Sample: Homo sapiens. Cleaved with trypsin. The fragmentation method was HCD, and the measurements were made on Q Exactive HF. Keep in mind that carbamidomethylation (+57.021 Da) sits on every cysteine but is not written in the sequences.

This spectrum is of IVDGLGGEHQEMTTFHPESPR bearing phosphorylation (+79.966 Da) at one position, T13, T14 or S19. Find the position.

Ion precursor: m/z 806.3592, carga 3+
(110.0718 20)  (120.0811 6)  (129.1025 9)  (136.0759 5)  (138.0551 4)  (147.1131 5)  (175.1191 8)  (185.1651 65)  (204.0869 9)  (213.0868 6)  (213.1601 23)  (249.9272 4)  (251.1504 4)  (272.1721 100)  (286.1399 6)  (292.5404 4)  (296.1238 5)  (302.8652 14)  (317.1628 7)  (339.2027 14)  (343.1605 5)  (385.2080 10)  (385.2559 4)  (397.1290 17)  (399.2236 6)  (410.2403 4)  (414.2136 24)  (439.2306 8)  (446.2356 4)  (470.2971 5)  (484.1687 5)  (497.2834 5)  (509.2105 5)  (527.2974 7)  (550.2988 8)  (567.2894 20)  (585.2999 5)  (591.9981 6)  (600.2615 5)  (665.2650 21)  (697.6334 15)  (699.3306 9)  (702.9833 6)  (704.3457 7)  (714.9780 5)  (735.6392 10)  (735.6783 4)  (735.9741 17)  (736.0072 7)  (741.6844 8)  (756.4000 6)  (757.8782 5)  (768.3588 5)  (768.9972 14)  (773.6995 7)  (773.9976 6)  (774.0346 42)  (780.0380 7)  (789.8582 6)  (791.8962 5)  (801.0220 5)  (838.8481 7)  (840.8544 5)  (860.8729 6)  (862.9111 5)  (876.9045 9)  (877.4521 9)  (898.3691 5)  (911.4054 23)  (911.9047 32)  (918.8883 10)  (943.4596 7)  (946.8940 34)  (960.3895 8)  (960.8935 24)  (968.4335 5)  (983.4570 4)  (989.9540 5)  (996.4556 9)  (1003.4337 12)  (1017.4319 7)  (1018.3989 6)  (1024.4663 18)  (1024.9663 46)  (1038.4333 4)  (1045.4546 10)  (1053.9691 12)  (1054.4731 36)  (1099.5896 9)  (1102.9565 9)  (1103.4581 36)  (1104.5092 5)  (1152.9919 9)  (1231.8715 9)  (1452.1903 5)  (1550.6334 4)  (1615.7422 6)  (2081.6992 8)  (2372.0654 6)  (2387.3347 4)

y5 at 665.2650, b16^2+ at 876.9045 and b15 at 1615.7422: consistent with S19, not with T14. When tested against y5 at 665.2650, b16^2+ at 876.9045 and b15 at 1615.7422, the placement at S19 holds and the placement at T13 does not. It is on S19, making the peptide IVDGLGGEHQEMTTFHPES[Phospho]PR.

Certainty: 99%
Ion assignments: 110.07 -> Imm-H, 120.08 -> Imm-F, 175.12 -> y1, 185.17 -> a2, 213.16 -> b2, 272.17 -> y2, 286.14 -> DGL internal, 343.16 -> DGLG internal, 385.21 -> b4, 567.29 -> y5-98, 665.27 -> y5, 704.35 -> y6-98, 735.64 -> y19^3+, 735.97 -> y19^3+ isotope, 773.70 -> precursor-98^3+, 789.86 -> y13-98^2+, 838.85 -> y13^2+, 876.90 -> b16^2+, 911.41 -> y16-98^2+, 911.90 -> y16-98^2+ isotope, 960.39 -> y16^2+, 989.95 -> b18^2+, 996.46 -> y18-98^2+, 1024.47 -> b19-98^2+, 1053.97 -> y19-98^2+, 1102.96 -> y19^2+, 1615.74 -> b15